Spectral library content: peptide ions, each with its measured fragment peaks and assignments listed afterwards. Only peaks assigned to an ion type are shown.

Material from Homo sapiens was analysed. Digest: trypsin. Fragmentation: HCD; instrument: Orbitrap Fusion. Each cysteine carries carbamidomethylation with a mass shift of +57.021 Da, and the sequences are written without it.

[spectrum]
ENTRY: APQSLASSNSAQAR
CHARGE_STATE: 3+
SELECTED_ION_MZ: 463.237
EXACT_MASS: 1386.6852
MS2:
131.081[7] [internal AS-CO]
141.102[16] [a2]
147.076[5] [internal SS-CO]
157.061[6] [internal SS-H2O]
158.092[5] [y1-NH3]
159.076[8] [internal AS]
169.097[12] [b2]
173.128[7] [internal SL-CO]
175.071[4] [internal SS]
175.119[27] [y1]
184.071[5] [internal SN-H2O]
200.103[5] [internal AQ]
201.123[8] [internal SL]
202.082[11] [internal SN]
226.118[27] [internal PQ]
229.129[5] [y2-NH3]
246.156[28] [y2]
257.640[5] [y5-H2O 2+]
295.140[8] [internal PQS-H2O]
297.155[5] [b3]
311.171[4] [internal QSL-H2O]
313.150[12] [internal PQS]
314.661[10] [y6-H2O 2+]
315.154[6] [y6-NH3 2+]
329.181[4] [internal QSL]
357.187[12] [y3-NH3]
366.177[7] [b4-H2O]
374.214[100] [y3]
384.188[19] [b4]
426.234[10] [internal PQSL]
445.251[85] [y4]
469.276[14] [a5]
479.260[26] [b5-H2O]
497.271[38] [b5]
514.272[7] [y5-H2O]
532.283[100] [y5]
540.314[6] [a6]
550.297[10] [b6-H2O]
568.308[35] [b6]
584.303[4] [internal PQSLAS]
628.314[9] [y6-H2O]
629.300[26] [y6-NH3]
637.328[19] [b7-H2O]
646.325[46] [y6]
655.338[13] [b7]
715.347[8] [y7-H2O]
716.332[22] [y7-NH3]
724.360[12] [b8-H2O]
733.357[12] [y7]
742.371[4] [b8]
803.362[17] [y8-NH3]
820.389[8] [y8]
838.401[5] [b9-H2O]
873.415[5] [y9-H2O]
925.432[5] [b10-H2O]
Estimated probability: 0.95